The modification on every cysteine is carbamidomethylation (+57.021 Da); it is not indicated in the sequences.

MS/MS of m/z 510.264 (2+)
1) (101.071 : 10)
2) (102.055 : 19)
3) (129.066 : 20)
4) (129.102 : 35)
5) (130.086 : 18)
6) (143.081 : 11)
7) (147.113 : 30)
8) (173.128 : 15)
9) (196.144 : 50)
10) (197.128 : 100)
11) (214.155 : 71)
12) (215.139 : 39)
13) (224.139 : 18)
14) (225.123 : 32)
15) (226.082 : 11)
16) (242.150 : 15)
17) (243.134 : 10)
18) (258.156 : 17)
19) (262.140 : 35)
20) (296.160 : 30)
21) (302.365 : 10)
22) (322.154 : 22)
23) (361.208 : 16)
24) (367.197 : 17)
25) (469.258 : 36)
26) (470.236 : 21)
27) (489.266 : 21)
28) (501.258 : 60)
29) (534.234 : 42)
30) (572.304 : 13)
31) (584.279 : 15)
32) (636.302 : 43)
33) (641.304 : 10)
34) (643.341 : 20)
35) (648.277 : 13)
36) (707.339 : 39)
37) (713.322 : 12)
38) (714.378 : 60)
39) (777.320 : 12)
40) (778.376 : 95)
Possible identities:
- QIAAM[Oxidation]QVDK: secure
Monoisotopic mass: 1018.5117 Da | Backbone bonds with an ion: 7 of 8 | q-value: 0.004 | Precursor neutral mass: 1018.513 Da
Fragment annotation:
147.113 → y1
262.140 → y2
361.208 → y3
489.266 → y4
636.302 → y5
707.339 → y6
778.376 → y7
242.150 → b2
129.102 → y1-H2O
130.086 → y1-NH3
572.304 → y5-CH4SO
643.341 → y6-CH4SO
714.378 → y7-CH4SO
224.139 → b2-H2O
225.123 → b2-NH3
296.160 → b3-NH3
367.197 → b4-NH3
641.304 → b6-H2O
101.071 → a1
214.155 → a2
501.258 → p-H2O^2
143.081 → internal-AA

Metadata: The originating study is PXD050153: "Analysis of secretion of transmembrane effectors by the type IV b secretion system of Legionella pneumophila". In terms of species, the sample is from Legionella pneumophila. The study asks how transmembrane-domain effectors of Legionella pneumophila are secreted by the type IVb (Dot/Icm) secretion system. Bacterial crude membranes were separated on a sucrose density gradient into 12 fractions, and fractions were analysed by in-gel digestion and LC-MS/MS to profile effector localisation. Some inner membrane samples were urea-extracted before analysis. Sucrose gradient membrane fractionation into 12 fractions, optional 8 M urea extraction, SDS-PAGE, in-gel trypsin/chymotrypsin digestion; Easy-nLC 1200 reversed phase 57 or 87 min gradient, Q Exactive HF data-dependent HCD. Protein cleavage by trypsin. Fragmentation: HCD.